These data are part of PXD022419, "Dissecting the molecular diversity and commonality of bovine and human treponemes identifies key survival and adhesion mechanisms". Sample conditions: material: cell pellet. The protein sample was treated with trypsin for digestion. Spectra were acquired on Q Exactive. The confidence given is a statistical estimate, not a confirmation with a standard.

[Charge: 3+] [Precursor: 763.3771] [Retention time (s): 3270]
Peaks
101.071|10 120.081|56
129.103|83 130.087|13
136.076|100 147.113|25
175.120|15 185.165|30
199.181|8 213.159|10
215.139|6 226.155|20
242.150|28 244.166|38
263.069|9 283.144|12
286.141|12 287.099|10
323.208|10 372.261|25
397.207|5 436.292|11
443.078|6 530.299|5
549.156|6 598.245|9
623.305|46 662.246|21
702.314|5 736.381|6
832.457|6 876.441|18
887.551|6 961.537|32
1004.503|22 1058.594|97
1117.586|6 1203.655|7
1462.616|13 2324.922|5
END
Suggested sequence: M(ox)DDGNIIYFDNSSTTLIKPK
Match probability: 90%
Mods: oxidation on M1
Elemental formula: C100H158N24O35S
Calculated monoisotopic mass: 2287.1042 Da
Error: +2.3 ppm
Bond coverage: 8 of 19
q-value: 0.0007
Protein match: Putative cysteine desulfurase family protein (TPHV1_150046, A0A0B7GRC4)
Precursor neutral mass: 2287.109 Da
Stretches of unproven order: M1-D2, D3-N5, I7-F9, D10-S12, S13-I17
Ion assignments:
147.11	y1
244.17	y2
372.26	y3
887.55	y8
1203.66	y11
263.07	b2
549.16	b5
662.25	b6
129.10	y1-H2O
130.09	y1-NH3
226.16	y2-H2O
598.25	b6-CH4SO
287.10	int. DGN
120.08	F immonium
136.08	Y immonium
Likely interfering peptide: GDIYKGELQLIPPKLPESYK/3 at m/z 763.43, with b3 286.14, y3 397.21, y5 623.31, b8 876.44, y8 961.54, b9 1004.50, y9 1058.59, b10 1117.59